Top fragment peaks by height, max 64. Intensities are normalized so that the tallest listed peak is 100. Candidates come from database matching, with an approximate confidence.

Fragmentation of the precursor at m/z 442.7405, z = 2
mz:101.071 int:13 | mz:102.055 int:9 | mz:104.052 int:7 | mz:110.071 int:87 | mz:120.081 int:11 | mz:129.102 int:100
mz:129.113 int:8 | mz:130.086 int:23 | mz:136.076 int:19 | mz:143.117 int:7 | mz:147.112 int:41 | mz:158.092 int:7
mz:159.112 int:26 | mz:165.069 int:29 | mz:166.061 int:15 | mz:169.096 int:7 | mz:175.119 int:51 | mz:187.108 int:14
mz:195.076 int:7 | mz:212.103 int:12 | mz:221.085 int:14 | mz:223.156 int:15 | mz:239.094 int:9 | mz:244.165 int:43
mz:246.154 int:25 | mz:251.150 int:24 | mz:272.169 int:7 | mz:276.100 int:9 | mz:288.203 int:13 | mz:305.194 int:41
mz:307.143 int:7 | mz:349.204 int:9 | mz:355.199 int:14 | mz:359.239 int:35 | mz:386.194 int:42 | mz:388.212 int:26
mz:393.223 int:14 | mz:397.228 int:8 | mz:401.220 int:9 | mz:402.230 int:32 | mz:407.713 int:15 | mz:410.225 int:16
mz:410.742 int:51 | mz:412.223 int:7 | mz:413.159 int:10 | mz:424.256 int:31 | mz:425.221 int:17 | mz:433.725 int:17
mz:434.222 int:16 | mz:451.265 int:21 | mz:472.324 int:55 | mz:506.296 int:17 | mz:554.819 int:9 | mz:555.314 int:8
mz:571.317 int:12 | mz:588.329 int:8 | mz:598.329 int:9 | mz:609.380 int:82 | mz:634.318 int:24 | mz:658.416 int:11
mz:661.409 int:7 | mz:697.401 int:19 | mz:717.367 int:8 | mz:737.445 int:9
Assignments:
y1: 175.12
y2: 246.15
y3: 359.24
y4: 472.32
y5: 609.38
y5²⁺: 305.19
y6: 737.45
b2: 276.10
b3: 413.16
y1-NH3: 158.09
b2-CH4SO: 212.10
precursor-CH4SO²⁺: 410.74
precursor-NH3²⁺: 434.22
immonium Q: 101.07
immonium M: 104.05
immonium H: 110.07
immonium R: 129.11
Top candidate: M[Oxidation]QHLIAR
Estimated confidence: near certain, 99%
Theoretical neutral mass: 883.4698 Da; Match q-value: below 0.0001; Measured neutral mass: 883.466 Da; Residues whose order the peaks leave open: none

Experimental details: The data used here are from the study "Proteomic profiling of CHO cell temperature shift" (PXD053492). Taxonomy: Cricetulus griseus. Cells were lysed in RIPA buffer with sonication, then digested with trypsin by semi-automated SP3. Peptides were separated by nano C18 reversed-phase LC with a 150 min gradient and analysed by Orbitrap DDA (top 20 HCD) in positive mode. Sample conditions: strain: CHO-K1 (monoclonal antibody producing); material: cells; medium: SFM-II; treatment: temperature shift to 31 °C. Digestion protease: trypsin. Instrument and fragmentation method: Orbitrap Eclipse, HCD.